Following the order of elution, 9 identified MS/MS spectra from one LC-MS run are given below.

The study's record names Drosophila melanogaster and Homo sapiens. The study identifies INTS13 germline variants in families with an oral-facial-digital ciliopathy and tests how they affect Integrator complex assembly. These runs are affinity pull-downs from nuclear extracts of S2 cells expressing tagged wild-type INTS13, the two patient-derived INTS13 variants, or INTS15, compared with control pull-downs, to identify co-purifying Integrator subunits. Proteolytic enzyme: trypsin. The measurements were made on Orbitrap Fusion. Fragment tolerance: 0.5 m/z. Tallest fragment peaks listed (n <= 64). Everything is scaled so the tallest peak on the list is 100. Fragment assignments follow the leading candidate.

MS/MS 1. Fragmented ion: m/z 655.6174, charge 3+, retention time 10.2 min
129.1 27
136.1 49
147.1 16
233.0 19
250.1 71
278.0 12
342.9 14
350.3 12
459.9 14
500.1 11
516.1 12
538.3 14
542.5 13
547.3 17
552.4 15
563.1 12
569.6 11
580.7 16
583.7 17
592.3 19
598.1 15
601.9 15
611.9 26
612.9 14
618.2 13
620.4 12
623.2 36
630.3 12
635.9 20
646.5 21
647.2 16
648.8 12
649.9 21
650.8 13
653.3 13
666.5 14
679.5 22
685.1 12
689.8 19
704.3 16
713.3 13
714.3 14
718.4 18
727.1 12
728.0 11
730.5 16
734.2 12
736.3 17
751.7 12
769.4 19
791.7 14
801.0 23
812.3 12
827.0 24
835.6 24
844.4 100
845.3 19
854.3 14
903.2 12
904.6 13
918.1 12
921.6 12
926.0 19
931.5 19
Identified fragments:
* 147.1 = y1+ +K
* 538.3 = y4+ +NNY
* 580.7 = y9++
* 736.3 = y12++ +SSH
* 801.0 = y13++ +E
* 844.4 = y14++ +S
* 926.0 = y15++ +Y
* 278.0 = b2+ +NY
* 714.3 = b12++
* 129.1 = y1-H2O+
* 250.1 = a2+
* 136.1 = Imm-Y
Top candidate: NYSESSHEIEHNNNYK, probability 99%
Elemental formula: C82H117N25O32

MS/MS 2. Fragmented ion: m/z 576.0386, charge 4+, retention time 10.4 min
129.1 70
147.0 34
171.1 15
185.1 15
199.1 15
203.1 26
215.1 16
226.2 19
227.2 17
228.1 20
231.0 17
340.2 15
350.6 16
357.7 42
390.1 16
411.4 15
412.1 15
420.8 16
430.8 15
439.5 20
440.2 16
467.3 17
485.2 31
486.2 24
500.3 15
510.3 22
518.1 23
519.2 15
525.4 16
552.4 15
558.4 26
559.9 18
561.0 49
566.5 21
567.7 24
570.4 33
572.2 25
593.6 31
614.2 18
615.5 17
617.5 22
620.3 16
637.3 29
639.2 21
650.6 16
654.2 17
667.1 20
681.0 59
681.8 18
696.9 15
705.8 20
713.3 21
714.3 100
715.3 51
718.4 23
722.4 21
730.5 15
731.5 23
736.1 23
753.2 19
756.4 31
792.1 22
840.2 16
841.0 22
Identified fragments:
* 147.0 = y1+ +K
* 390.1 = y3+ +NE
* 518.1 = y4+ +K
* 714.3 = y6+ +PV
* 357.7 = y6++
* 637.3 = y12++
* 681.0 = y13++ +S
* 731.5 = y14++ +T
* 485.2 = b5+
* 639.2 = b7+ +PG
* 420.8 = b9++ +NS
* 129.1 = y1-H2O+
* 558.4 = b12++ or y10++
* 593.6 = b13++ or y11++
* 715.3 = y6+ isotope
Top candidate: KDSPGPGNSTSSATNSVPVKNEK, probability 99%
Elemental formula: C94H157N29O38

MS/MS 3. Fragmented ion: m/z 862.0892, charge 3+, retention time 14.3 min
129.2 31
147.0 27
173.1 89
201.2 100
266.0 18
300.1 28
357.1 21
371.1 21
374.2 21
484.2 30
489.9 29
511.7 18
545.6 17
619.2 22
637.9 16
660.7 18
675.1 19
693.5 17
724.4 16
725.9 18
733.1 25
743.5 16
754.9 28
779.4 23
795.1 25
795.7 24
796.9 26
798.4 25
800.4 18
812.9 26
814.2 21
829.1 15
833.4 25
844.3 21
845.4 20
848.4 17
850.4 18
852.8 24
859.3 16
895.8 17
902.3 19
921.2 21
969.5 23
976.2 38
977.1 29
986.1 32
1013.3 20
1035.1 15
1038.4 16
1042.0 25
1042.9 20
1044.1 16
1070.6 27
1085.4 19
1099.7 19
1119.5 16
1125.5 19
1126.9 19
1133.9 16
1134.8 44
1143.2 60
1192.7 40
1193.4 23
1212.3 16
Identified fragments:
* 147.0 = y1+ +K
* 374.2 = y3+ +QV
* 675.1 = y11++
* 800.4 = y13++ +HN
* 921.2 = y15++ +QN
* 1042.0 = y17++ +IQ
* 1099.7 = y18++ +D
* 1143.2 = y19++ +S
* 1192.7 = y20++ +V
* 201.2 = b2+ +SL
* 300.1 = b3+ +V
* 619.2 = b11++
* 129.2 = y1-H2O+
* 357.1 = y3-NH3+
* 484.2 = b5-H2O+
* 173.1 = a2+
Top candidate: SLVSDIQQNHNEELNSHQHQVK, probability 99%
Elemental formula: C107H170N36O39

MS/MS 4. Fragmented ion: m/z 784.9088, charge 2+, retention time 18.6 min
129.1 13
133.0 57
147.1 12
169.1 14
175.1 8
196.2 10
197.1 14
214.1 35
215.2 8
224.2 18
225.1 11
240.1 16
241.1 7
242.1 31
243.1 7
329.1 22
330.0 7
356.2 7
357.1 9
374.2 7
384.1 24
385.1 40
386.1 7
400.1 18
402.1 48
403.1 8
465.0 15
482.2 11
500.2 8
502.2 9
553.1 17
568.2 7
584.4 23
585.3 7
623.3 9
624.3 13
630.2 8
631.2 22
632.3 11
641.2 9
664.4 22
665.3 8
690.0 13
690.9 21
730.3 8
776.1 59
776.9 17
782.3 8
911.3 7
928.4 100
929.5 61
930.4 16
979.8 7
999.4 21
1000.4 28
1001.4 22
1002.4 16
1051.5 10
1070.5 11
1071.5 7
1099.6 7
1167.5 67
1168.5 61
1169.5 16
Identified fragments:
* 147.1 = y1+ +K
* 502.2 = y4+ +QNI
* 631.2 = y5+ +E
* 730.3 = y6+ +V
* 928.4 = y8+ +PT
* 999.4 = y9+ +A
* 500.2 = y9++
* 1070.5 = y10+ +A
* 1167.5 = y11+ +P
* 584.4 = y11++
* 664.4 = y12++ +C(cam)
* 242.1 = b2+ +QL
* 402.1 = b3+ +C(cam)
* 641.2 = b6+ +PAA
* 129.1 = y1-H2O+
* 356.2 = y3-H2O+
* 357.1 = y3-NH3+
* 224.2 = b2-H2O+
* 384.1 = b3-H2O+
* 385.1 = b3-NH3+
* 482.2 = b4-NH3+
* 553.1 = b5-NH3+
* 623.3 = b6-H2O+
* 624.3 = b6-NH3+
* 214.1 = a2+
* 776.1 = precursor-H2O++
* 386.1 = b3-NH3+ isotope
* 403.1 = b3+ isotope
* 632.3 = y5+ isotope
* 929.5 = y8+ isotope
* 1071.5 = y10+ isotope
* 1168.5 = y11+ isotope
Top candidate: QLC(cam)PAAPTVEQNIK, probability 99%
Elemental formula: C67H113N19O22S

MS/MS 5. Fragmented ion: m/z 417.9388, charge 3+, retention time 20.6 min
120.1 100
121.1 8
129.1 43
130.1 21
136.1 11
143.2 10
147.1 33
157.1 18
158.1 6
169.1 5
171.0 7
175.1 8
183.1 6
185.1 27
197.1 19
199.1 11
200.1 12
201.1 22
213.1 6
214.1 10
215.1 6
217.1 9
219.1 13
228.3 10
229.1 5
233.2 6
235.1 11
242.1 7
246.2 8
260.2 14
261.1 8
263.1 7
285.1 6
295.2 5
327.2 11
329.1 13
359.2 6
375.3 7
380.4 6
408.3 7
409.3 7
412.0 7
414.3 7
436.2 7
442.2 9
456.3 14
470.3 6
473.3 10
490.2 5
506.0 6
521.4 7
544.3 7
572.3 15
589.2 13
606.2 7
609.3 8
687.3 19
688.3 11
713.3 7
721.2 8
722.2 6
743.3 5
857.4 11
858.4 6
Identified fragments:
* 147.1 = y1+ +K
* 260.2 = y2+ +I
* 359.2 = y3+ +V
* 456.3 = y4+ +P
* 713.3 = y6+ +KE
* 470.3 = y8++ +LL
* 506.0 = y9++ +A
* 129.1 = y1-H2O+
* 295.2 = b3-H2O+
* 408.3 = b4-H2O+
* 521.4 = b5-H2O+
* 214.1 = a2+
* 285.1 = a3+
Top candidate: QIALLKEPVIK, probability 99%
Elemental formula: C59H106N14O15

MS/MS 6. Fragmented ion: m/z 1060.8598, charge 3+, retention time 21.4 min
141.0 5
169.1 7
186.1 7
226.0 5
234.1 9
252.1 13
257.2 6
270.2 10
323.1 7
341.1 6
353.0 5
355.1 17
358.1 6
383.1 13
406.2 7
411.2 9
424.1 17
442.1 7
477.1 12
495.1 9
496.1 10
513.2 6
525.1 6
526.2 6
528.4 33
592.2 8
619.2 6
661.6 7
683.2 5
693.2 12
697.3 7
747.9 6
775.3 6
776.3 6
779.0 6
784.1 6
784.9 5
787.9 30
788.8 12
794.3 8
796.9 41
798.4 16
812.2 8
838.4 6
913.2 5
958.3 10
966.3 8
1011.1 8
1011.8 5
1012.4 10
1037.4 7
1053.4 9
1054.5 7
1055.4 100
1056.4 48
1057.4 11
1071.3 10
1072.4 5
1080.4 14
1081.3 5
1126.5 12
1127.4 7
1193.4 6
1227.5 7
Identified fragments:
* 619.2 = y7+
* 958.3 = y10+ +PEI
* 1055.4 = y11+ +P
* 528.4 = y11++
* 1126.5 = y12+ +A
* 1227.5 = y13+ +T
* 186.1 = b2+ +NA
* 257.2 = b3+ +A
* 358.1 = b4+ +T
* 812.2 = b10+
* 913.2 = b11+ +T
* 1071.3 = b13+ +GT
* 1037.4 = y11-H2O+
* 525.1 = b7-H2O+
* 794.3 = b10-H2O+
* 1053.4 = b13-H2O+
* 747.9 = b18-H2O++
* 798.4 = b19-H2O++
* 1054.5 = b13-H2O+ isotope
* 1056.4 = y11+ isotope
* 1072.4 = b13+ isotope
* 1127.4 = y12+ isotope
Top candidate: NAATAGGPTATGTPTAATTPATATAPPEISAGGEAK, probability 90%
Elemental formula: C133H218N38O52

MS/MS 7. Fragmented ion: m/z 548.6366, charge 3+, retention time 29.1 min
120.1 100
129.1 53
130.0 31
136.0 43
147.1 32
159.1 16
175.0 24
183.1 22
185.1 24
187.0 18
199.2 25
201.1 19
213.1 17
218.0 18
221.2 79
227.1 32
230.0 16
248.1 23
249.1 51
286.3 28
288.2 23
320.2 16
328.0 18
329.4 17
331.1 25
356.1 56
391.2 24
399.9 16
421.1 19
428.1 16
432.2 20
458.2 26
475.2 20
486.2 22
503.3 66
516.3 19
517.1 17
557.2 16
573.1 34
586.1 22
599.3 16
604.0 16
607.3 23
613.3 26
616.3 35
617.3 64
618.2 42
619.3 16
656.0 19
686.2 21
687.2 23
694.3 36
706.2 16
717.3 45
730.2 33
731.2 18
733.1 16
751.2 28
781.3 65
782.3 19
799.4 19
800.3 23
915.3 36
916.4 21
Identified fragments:
* 147.1 = y1+ +K
* 218.0 = y2+ +A
* 331.1 = y3+ +I
* 432.2 = y4+ +T
* 503.3 = y5+ +A
* 616.3 = y6+ +I
* 486.2 = b4+
* 573.1 = b5+ +S
* 686.2 = b6+ +I
* 800.3 = b7+ +N
* 915.3 = b8+ +D
* 599.3 = y6-NH3+
* 129.1 = y1-H2O+ or b2++
* 458.2 = b8++ or a4+
* 916.4 = b8+ isotope
Top candidate: VRDDSINDLIATIAK, probability 99%
Elemental formula: C70H122N20O25

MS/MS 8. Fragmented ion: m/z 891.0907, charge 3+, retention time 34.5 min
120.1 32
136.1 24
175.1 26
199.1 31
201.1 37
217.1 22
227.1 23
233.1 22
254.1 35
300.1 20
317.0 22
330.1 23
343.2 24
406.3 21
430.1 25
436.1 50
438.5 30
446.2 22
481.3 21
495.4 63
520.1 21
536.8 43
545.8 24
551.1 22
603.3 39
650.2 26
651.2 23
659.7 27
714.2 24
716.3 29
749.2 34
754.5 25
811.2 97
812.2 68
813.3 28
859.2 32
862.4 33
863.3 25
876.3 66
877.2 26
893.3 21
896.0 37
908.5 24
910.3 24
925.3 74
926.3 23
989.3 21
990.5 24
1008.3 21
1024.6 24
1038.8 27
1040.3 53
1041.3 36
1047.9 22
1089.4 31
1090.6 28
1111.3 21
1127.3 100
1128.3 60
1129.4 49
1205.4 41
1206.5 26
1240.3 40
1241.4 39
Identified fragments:
* 175.1 = y1+ +R
* 436.1 = y3+ +C(cam)T
* 551.1 = y4+ +D
* 714.2 = y5+ +Y
* 811.2 = y6+ +P
* 406.3 = y6++
* 925.3 = y7+ +N
* 1040.3 = y8+ +D
* 1127.3 = y9+ +S
* 1240.3 = y10+ +I
* 201.1 = b2+ +VT
* 520.1 = b5+ +ATM(ox)
* 317.0 = b6++ +L
* 876.3 = b9+ +DAG
* 989.3 = b10+ +I
* 545.8 = b11++ +T
* 1205.4 = b12+ +D
* 603.3 = b12++
* 659.7 = b13++ +L
* 716.3 = b14++ +I
* 254.1 = b3-H2O+
* 136.1 = Imm-Y
* 877.2 = b9+ isotope
* 926.3 = y7+ isotope
* 1041.3 = y8+ isotope
* 1128.3 = y9+ isotope
* 1206.5 = b12+ isotope
* 1241.4 = y10+ isotope
Top candidate: VTATM(ox)LDAGITDLIISDNPYDC(cam)TR, probability 99%
Elemental formula: C112H183N29O42S2

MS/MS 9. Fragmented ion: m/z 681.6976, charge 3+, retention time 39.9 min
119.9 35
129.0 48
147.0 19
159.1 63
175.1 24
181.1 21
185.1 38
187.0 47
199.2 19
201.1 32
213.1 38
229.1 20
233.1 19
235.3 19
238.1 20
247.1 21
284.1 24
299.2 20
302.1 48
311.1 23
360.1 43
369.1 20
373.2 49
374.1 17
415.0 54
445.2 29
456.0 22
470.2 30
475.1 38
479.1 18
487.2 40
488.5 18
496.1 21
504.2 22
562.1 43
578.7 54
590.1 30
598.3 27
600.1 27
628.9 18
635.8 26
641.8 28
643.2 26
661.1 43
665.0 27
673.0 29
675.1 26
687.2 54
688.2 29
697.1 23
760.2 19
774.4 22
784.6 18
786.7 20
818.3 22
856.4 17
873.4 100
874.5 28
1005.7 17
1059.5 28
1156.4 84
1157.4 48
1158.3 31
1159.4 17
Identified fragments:
* 147.0 = y1+ +K
* 373.2 = y3+ +PE
* 487.2 = y4+ +N
* 600.1 = y5+ +L
* 687.2 = y6+ +S
* 873.4 = y7+ +W
* 1059.5 = y9+ +SV
* 1156.4 = y10+ +P
* 578.7 = y10++
* 635.8 = y11++ +I
* 187.0 = b2+ +AD
* 302.1 = b3+ +D
* 415.0 = b4+ +L
* 562.1 = b5+ +F
* 661.1 = b6+ +V
* 774.4 = b7+ +I
* 129.0 = y1-H2O+
* 470.2 = y4-NH3+
* 856.4 = y7-NH3+
* 643.2 = b6-H2O+
* 119.9 = Imm-F
* 159.1 = Imm-W
* 374.1 = y3+ isotope
* 688.2 = y6+ isotope
* 874.5 = y7+ isotope
* 1157.4 = y10+ isotope
Top candidate: ADDLFVIIPSVWSLNPEK, probability 99%
Elemental formula: C96H147N21O28